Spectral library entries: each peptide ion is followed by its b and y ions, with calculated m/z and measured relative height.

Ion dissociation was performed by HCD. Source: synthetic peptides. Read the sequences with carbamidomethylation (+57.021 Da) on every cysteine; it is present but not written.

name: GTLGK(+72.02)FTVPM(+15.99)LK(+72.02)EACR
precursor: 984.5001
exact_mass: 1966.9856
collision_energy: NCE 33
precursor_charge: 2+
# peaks
mz=159.076 int=24 b2
mz=175.119 int=100 y1
mz=272.160 int=44 b3
mz=329.182 int=81 b4
mz=529.298 int=95 b5
mz=676.366 int=53 b6
mz=777.414 int=22 b7
mz=876.483 int=28 b8
mz=1191.586 int=41 y9
mz=1633.851 int=54 b14
mz=1696.840 int=16 y13
END

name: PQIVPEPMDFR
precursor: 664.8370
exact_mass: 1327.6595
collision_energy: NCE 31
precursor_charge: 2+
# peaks
mz=175.119 int=8 y1
mz=226.119 int=100 b2
mz=322.187 int=40 y2
mz=339.203 int=73 b3
mz=438.271 int=13 b4
mz=446.205 int=4 y7(2+)
mz=535.324 int=1 b5
mz=664.366 int=21 b6
mz=665.308 int=48 y5
mz=794.350 int=2 y6
mz=891.403 int=98 y7
mz=990.471 int=25 y8
mz=1007.487 int=1 b9
mz=1103.555 int=23 y9
mz=1231.614 int=1 y10
END

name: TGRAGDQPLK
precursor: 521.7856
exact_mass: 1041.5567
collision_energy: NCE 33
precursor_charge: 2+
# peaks
mz=147.113 int=47 y1
mz=159.076 int=4 b2
mz=260.197 int=24 y2
mz=357.250 int=10 y3
mz=485.308 int=12 y4
mz=600.335 int=7 y5
mz=657.357 int=85 y6
mz=728.394 int=100 y7
END

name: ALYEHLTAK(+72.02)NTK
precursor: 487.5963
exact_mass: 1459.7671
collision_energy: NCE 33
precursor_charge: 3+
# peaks
mz=147.113 int=19 y1
mz=181.605 int=6 y3(2+)
mz=185.128 int=22 b2
mz=248.160 int=14 y2
mz=317.182 int=2 y5(2+)
mz=362.203 int=20 y3
mz=492.777 int=81 y8(2+)
mz=557.299 int=14 y9(2+)
mz=562.320 int=18 y4
mz=614.293 int=2 b5
mz=633.357 int=27 y5
mz=638.830 int=43 y10(2+)
mz=695.372 int=9 y11(2+)
mz=734.404 int=100 y6
mz=828.425 int=2 b7
mz=847.488 int=71 y7
mz=984.547 int=27 y8
mz=1113.590 int=4 y9
END

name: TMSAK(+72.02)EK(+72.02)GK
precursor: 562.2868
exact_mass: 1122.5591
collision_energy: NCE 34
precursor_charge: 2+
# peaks
mz=147.113 int=4 y1
mz=204.134 int=10 y2
mz=233.095 int=19 b2
mz=296.144 int=1 b5(2+)
mz=320.127 int=4 b3
mz=367.208 int=3 y5(2+)
mz=391.165 int=1 b4
mz=402.727 int=2 y6(2+)
mz=404.250 int=27 y3
mz=446.243 int=2 y7(2+)
mz=489.234 int=2 b8(2+)
mz=511.763 int=1 y8(2+)
mz=533.293 int=23 y4
mz=733.409 int=28 y5
mz=804.446 int=20 y6
mz=891.478 int=100 y7
mz=1022.519 int=3 y8
END